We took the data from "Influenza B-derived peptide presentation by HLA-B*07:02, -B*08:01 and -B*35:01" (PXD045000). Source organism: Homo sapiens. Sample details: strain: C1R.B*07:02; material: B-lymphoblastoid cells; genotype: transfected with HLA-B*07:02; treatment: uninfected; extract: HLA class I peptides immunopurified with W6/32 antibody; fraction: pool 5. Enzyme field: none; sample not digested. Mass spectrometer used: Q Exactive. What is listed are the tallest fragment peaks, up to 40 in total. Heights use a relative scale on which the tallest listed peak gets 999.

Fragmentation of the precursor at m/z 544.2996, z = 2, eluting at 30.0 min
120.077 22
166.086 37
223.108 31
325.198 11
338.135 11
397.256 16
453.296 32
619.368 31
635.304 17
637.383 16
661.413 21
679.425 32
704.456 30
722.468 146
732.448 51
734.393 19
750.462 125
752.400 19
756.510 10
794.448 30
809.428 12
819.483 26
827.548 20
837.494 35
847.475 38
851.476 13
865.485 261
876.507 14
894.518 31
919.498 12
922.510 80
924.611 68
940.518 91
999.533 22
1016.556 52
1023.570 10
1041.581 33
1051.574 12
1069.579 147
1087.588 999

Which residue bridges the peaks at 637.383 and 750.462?
The spacing of 113.079 matches leucine or isoleucine (L/I), whose residue mass is 113.084.

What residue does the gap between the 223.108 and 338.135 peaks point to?
The observed gap, 115.027, agrees with the residue mass of aspartate (D), 115.027.

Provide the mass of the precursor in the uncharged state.
1086.585 Da, which is the difference m/z − 1.00728 multiplied by 2.

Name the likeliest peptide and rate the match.
APRKPSIDGF (firm)

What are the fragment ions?
1087.588 (prec+), 865.485 (b8+), 722.468 (a7+), 750.462 (b7+), 922.510 (b9+), 1016.556 (y9+), 732.448 (b7-H2O+), 847.475 (b8-H2O+), 166.086 (y1+), 837.494 (a8+), 679.425 (PRKPSI internal), 453.296 (b4+), 223.108 (y2+), 619.368 (b6-H2O+), 894.518 (a9+), 999.533 (y9-NH3+), 635.304 (y6+), 637.383 (b6+), 919.498 (y8+), 338.135 (y3+), 325.198 (b3+)

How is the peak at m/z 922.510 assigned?
The identity of the m/z 922.510 peak is b9+: the first 9 residues (APRKPSIDG), charge 1+.

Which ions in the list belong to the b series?
b3, b4, b6, b7, b8 and b9.